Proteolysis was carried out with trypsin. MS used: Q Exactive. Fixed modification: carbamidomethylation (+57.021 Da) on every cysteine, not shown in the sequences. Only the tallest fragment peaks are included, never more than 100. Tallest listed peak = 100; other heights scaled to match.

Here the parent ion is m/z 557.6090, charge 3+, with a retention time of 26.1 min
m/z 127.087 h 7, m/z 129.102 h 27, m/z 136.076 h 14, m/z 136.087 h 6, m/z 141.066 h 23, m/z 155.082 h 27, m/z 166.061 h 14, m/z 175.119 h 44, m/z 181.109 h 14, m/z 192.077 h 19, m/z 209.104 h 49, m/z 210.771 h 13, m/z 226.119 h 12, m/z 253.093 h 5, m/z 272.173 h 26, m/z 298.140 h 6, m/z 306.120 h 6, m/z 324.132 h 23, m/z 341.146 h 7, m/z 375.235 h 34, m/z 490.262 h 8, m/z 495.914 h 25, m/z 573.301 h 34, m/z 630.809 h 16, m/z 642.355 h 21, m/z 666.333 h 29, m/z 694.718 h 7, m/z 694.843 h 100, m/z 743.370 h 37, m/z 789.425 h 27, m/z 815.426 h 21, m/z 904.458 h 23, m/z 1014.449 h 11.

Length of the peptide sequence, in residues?
17 residues long.

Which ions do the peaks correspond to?
175.119 -> y1 +R; 375.235 -> y3 +VT; 490.262 -> y4 +D; 815.426 -> y7 +PVE; 573.301 -> y10(2+) +SSR; 630.809 -> y11(2+) +D; 666.333 -> y12(2+) +A; 694.843 -> y13(2+) +G; 743.370 -> y14(2+) +P; 495.914 -> y14(3+); 127.087 -> internal PG-CO; 155.082 -> internal PG; 226.119 -> internal GAP; 341.146 -> internal PGAD

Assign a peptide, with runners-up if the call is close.
GGAPGADSSRPVEDVTR
Estimated probability: 0.99